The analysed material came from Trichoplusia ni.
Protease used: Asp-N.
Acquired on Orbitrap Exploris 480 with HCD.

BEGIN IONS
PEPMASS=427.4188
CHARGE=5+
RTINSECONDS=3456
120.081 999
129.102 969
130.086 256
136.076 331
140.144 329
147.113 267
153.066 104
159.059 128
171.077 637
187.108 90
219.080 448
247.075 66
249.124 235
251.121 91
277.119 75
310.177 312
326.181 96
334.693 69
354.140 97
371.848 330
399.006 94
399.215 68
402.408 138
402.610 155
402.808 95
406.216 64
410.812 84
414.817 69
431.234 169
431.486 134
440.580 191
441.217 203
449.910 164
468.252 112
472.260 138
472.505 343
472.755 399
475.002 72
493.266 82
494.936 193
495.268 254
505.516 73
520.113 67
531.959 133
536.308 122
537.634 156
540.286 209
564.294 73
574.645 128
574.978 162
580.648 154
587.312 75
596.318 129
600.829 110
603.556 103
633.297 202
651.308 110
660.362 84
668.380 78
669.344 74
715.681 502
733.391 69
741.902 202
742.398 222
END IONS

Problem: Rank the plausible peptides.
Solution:
1. DMFEKYGRITSHKVMYK - 99%

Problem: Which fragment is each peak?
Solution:
m/z 120.08: imm(F)
m/z 129.10: y1-H2O
m/z 130.09: y1-NH3
m/z 136.08: imm(Y)
m/z 147.11: y1
m/z 219.08: a2
m/z 247.08: b2
m/z 310.18: y2
m/z 326.18: y5-NH3 2+
m/z 334.69: y5 2+
m/z 440.58: y11 3+
m/z 441.22: y3
m/z 494.94: y12 3+
m/z 495.27: y12 3+ M+1
m/z 537.63: y13 3+
m/z 540.29: y4
m/z 580.65: y14 3+
m/z 660.36: y11 2+
m/z 668.38: y5
m/z 733.39: y12-NH3 2+
m/z 741.90: y12 2+
m/z 742.40: y12 2+ M+1

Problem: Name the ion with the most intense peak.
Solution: Peak at m/z 120.081, assigned imm(F): the immonium ion of phenylalanine.

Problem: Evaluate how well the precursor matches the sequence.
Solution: The m/z calculates to 427.4182, so the error is +1.4 ppm.

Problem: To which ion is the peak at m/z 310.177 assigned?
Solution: At m/z 310.177: y2, corresponding to the last 2 residues (YK), charge 1+.